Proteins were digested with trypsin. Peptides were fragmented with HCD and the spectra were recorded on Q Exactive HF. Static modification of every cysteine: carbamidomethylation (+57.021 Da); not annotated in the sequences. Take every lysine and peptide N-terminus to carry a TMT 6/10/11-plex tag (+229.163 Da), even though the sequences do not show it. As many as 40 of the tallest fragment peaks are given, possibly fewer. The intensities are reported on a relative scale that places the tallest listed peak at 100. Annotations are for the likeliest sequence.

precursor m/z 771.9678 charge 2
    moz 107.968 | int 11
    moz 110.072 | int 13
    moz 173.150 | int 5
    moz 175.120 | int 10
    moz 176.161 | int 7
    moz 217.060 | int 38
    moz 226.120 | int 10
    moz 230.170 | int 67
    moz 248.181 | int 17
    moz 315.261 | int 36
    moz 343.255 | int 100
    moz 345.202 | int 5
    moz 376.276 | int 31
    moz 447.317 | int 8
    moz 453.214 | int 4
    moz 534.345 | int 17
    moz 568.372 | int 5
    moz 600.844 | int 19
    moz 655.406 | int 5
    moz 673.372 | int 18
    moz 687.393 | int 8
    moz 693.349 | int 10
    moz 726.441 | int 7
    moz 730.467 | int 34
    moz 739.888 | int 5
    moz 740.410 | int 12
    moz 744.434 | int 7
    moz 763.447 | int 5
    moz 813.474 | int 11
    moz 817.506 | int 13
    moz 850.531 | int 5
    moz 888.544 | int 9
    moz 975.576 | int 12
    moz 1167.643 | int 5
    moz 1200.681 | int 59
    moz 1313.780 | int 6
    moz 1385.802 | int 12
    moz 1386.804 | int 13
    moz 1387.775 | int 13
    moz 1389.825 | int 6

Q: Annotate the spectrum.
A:
- y1 +K, 376.276
- y2 +A, 447.317
- y3 +S, 534.345
- y5 +PV, 730.467
- y6 +S, 817.506
- y7 +A, 888.544
- y8 +S, 975.576
- y10 +PQ, 1200.681
- y10++, 600.844
- b1 +L, 343.255
- b3 +PQ, 568.372
- b4 +S, 655.406
- b5 +A, 726.441
- b6 +S, 813.474
- b10, 1167.643
- a1, 315.261
- precursor-NH3++, 763.447
- internal PQ, 226.120
- cleaved tag, 230.170

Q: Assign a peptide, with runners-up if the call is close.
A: LPQSASPVSAK (high, 99%)

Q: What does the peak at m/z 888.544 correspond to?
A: m/z: 888.544 | Ion: y7 | Description: the last 7 residues (ASPVSAK), charge 1+

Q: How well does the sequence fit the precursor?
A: Referenced to the computed m/z of 771.9664, the error is +1.8 ppm.

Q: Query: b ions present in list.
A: b1, b3, b4, b5, b6 and b10.